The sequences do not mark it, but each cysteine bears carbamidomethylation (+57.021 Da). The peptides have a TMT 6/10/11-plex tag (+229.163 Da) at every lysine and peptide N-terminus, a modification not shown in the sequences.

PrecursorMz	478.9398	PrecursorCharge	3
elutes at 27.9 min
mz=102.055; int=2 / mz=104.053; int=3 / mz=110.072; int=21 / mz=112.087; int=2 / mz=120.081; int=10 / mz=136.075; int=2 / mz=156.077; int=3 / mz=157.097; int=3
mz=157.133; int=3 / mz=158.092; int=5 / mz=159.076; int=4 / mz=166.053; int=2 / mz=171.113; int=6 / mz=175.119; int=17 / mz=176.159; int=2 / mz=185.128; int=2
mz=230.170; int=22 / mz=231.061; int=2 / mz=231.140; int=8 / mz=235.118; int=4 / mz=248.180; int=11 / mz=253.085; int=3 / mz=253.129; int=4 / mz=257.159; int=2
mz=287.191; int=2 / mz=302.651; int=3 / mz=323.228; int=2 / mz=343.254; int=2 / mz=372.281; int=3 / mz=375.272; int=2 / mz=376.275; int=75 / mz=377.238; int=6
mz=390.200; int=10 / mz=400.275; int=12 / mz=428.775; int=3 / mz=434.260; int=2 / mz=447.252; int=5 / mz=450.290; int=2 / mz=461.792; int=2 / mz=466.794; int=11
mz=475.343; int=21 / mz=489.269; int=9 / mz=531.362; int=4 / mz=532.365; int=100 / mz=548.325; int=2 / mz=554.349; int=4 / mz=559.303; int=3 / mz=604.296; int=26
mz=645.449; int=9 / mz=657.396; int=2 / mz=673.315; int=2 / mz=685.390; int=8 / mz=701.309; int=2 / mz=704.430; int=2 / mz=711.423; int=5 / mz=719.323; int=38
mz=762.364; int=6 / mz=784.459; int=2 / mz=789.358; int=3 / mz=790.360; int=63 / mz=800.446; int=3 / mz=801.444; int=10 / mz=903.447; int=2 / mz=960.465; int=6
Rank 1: CVDN[Deamidated]AIGVK
Confidence in the match: secure, 99%
Mods: deamidation on N4; Precursor error: +1.5 ppm; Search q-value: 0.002
Explained peaks:
mz,ion
376.275,y1+
475.343,y2+
532.365,y3+
645.449,y4+
323.228,y4++
390.200,b1+
489.269,b2+
604.296,b3+
719.323,b4+
790.360,b5+
903.447,b6+
960.465,b7+
701.309,b4-H2O+
762.364,a5+
157.097,int GV
157.133,int AI-CO
171.113,int IG
185.128,int AI
231.061,int DN[Deamidated]
230.170,tag ion

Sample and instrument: The sample comes from Oceanidesulfovibrio marinus. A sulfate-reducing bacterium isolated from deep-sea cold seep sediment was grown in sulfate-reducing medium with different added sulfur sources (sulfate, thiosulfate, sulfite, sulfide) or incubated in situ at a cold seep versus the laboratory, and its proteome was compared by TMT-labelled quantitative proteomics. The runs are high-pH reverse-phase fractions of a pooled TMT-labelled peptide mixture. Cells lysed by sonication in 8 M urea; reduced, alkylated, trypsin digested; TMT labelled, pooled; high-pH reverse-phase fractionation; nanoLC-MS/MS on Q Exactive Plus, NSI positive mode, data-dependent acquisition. The sample: run type: fraction series; strain: CS1; material: cells. Protein digestion was performed with trypsin. Instrument: Q Exactive Plus, HCD.